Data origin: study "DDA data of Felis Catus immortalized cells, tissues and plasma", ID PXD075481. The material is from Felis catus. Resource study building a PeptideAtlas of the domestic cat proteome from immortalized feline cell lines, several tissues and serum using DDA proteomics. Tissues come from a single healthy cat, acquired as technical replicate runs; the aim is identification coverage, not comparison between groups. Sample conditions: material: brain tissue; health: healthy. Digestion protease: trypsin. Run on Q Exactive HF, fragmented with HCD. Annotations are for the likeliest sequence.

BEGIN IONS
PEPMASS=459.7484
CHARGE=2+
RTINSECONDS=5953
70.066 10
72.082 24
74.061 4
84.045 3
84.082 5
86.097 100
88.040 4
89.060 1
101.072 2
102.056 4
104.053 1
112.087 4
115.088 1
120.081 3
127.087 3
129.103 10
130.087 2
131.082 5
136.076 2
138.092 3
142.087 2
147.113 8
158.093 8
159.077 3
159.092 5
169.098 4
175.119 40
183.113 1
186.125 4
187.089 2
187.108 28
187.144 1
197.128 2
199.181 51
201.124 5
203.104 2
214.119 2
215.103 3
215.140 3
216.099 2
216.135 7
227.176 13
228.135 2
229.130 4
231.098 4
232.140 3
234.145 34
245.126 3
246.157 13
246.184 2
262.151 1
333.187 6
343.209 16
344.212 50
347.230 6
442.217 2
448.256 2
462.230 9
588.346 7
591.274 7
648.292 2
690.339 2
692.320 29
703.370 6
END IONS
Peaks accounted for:
175.119: y_1 +R
262.151: y_2 +S
333.187: y_3 +A
462.230: y_4 +E
591.274: y_5 +E
692.320: y_6 +T
227.176: b_2 +LI
158.093: y_1-NH3
245.126: y_2-NH3
199.181: a_2
131.082: AS-CO internal
159.077: AS internal
187.144: IT-CO internal
197.128: IT-H2O internal
203.104: TE-CO internal
215.140: IT internal
231.098: TE internal
74.061: T immonium
84.045: E-H2O immonium
86.097: L/I immonium
102.056: E immonium
112.087: R-NH3 immonium
Interpretation: LITEEASR
Confidence: 50%
Other possibilities: LLTEEASR - 50%
Mass alone cannot separate the I and L versions.
Precursor neutral mass: 917.482 Da